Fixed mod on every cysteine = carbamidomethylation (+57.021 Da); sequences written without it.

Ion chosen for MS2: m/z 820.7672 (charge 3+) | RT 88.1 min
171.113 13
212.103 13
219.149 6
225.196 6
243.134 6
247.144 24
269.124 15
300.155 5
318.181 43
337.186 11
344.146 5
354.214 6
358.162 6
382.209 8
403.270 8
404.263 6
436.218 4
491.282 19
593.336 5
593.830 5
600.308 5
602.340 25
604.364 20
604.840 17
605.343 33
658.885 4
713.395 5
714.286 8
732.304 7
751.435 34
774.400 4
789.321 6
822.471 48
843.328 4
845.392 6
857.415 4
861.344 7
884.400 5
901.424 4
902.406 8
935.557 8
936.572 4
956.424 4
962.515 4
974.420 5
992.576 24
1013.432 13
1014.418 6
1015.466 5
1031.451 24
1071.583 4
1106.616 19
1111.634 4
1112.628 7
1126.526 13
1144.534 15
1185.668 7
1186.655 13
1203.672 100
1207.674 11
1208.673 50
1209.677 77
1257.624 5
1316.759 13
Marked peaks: 491.282 = y5; 604.364 = y6; 751.435 = y7; 822.471 = y8; 935.557 = y9; 992.576 = y10; 1106.616 = y11; 1203.672 = y12; 602.340 = y12++; 1316.759 = y13; 658.885 = y13++; 171.113 = b2; 300.155 = b3; 789.321 = b8; 902.406 = b9; 1031.451 = b10; 1144.534 = b11; 1257.624 = b12; 1185.668 = y12-H2O; 1186.655 = y12-NH3; 593.336 = y12-H2O++; 593.830 = y12-NH3++; 884.400 = b9-H2O; 1013.432 = b10-H2O; 1126.526 = b11-H2O; 212.103 = internal PN; 243.134 = internal IE; 269.124 = internal PNG; 358.162 = internal EDL; 382.209 = internal LPNG
Sequence: GIETGSEDLEILPNGLAFISSGLK [0.99]
Modified residues: none
Error: +0.1 ppm
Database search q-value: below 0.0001
From protein: Serum paraoxonase/arylesterase 1 (PON1, P27169)
Location: 47-70
Taxon: Homo sapiens
Residues whose order the peaks leave open: G1-I2, T4-D8, S20-K24

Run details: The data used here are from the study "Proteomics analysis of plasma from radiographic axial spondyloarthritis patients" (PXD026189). The specimen is from Homo sapiens. Experimental condition: material: depleted plasma; treatment: adalimumab; clinical group: axial spondyloarthritis, non-responder. The peptides result from digestion with trypsin. The peptides were measured on Q Exactive HF.